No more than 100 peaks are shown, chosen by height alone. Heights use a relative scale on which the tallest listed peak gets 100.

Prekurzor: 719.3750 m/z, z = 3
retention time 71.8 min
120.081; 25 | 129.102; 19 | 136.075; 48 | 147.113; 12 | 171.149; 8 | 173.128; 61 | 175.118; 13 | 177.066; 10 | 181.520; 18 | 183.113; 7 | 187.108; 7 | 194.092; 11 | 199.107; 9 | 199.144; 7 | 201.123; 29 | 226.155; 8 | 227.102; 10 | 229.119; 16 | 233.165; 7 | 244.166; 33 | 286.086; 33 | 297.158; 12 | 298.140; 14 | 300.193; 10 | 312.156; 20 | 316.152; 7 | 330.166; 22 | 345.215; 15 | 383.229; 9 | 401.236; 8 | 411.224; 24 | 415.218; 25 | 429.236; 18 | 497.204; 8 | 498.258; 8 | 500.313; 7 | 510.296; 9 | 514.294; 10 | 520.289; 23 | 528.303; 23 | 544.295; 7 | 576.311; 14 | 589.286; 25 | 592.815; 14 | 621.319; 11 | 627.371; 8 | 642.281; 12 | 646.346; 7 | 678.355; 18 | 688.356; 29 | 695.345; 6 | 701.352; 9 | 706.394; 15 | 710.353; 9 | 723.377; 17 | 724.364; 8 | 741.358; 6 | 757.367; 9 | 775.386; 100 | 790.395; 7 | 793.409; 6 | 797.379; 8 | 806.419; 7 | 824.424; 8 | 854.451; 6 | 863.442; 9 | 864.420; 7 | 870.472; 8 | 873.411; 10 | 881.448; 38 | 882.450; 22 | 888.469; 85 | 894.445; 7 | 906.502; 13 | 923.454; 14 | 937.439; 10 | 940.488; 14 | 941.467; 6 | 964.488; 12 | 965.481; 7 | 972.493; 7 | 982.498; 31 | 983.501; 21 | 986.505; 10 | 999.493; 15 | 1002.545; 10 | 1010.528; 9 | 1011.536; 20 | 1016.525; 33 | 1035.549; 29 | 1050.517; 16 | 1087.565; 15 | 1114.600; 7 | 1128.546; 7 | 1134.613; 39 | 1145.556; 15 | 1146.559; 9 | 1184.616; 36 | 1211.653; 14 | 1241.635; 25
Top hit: IDTVVVSSNGPAQLSVEDTPK
How sure: 0.99
PTMs: none
Formula: C92H154N24O35
Calculated monoisotopic mass: 2155.1008 Da
Precursor error: +1.1 ppm
Backbone bonds with an ion: 17 of 20
Measured neutral mass: 2155.103 Da
Order not shown by the fragments: I1-D2, E17-D18
Fragment ions: 147.11 [y1]; 244.17 [y2]; 345.22 [y3]; 589.29 [y5]; 688.36 [y6]; 775.39 [y7]; 888.47 [y8]; 1016.53 [y9]; 1087.57 [y10]; 1184.62 [y11]; 592.82 [y11 2+]; 1241.64 [y12]; 621.32 [y12 2+]; 678.36 [y13 2+]; 229.12 [b2]; 330.17 [b3]; 429.24 [b4]; 528.30 [b5]; 627.37 [b6]; 972.49 [b10]; 129.10 [y1-H2O]; 226.16 [y2-H2O]; 757.37 [y7-H2O]; 999.49 [y9-NH3]; 312.16 [b3-H2O]; 411.22 [b4-H2O]; 510.30 [b5-H2O]; 201.12 [a2]; 500.31 [a5]; 171.15 [internal-VV-CO]; 187.11 [internal-VS]; 199.11 [internal-TP]; 199.14 [internal-VV]; 297.16 [internal-PAQ]; 298.14 [internal-DTV-H2O]; 300.19 [internal-TVV]; 316.15 [internal-DTV]; 415.22 [internal-DTVV]

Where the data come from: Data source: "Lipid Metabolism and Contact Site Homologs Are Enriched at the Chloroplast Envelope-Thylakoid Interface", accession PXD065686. Species of origin: Lathyrus oleraceus. The sample: material: chloroplast membrane fraction; extract: sucrose gradient membrane fraction, in-gel tryptic digest. Protease used: trypsin. Instrument: Orbitrap Eclipse.